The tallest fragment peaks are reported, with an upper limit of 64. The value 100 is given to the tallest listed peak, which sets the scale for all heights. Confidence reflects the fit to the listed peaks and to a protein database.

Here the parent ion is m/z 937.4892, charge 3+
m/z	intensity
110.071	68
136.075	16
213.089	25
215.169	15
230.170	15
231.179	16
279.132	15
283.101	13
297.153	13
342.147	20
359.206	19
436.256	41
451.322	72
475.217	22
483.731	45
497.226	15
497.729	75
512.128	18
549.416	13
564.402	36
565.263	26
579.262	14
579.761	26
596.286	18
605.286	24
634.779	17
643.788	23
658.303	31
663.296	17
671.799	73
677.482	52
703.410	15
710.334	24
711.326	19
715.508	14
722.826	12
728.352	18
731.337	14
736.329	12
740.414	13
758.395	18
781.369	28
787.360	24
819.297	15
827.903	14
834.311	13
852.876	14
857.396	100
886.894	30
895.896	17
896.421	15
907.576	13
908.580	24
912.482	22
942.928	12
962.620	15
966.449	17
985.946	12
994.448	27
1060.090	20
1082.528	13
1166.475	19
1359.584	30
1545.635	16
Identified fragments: imm. H 110.071; imm. Y 136.075; b1 436.256; y1 451.322; b5++ 497.729; y2 564.402; b6++ 579.262; b2 596.286; b7-NH3++ 634.779; b8-NH3++ 663.296; b8++ 671.799; y3 677.482; b3 710.334; b9-H2O++ 736.329; b4 857.396; b12-H2O++ 886.894; b12++ 895.896; y5 907.576; b5 994.448
Suggested sequence: (tmtpro)-MC(cam)NFHYQGFVDSITELLK(tmtpro)
Confidence in the match: 0.99
Not ruled out: none in contention
Modified residues: a TMTpro tag on the N-terminus, carbamidomethylation on C2 and a TMTpro tag on K18 | Chemical formula: C115[13C]14H198N26[15N]4O35S2 | Monoisotopic mass: 2809.4428 Da | Matched intensity: 46% | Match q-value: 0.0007 | From protein: Exocyst complex component 6B (EXOC6B, Q9Y2D4) | Protein's organism: Homo sapiens | Measured neutral mass: 2809.446 Da | Order not fixed by the main ion series: Q7-G8, F9-S12, T14-E15

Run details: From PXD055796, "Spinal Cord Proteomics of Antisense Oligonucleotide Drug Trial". Sample origin: Homo sapiens. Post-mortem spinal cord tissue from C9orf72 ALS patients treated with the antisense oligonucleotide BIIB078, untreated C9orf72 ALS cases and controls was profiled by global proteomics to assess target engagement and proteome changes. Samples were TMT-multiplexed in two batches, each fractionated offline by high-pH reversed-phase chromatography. Experimental condition: run type: fraction series; material: spinal cord tissue; extract: high-pH reversed-phase peptide fraction; fraction: 23. Proteins were digested with trypsin. Mass spectrometer Orbitrap Astral, fragmentation HCD.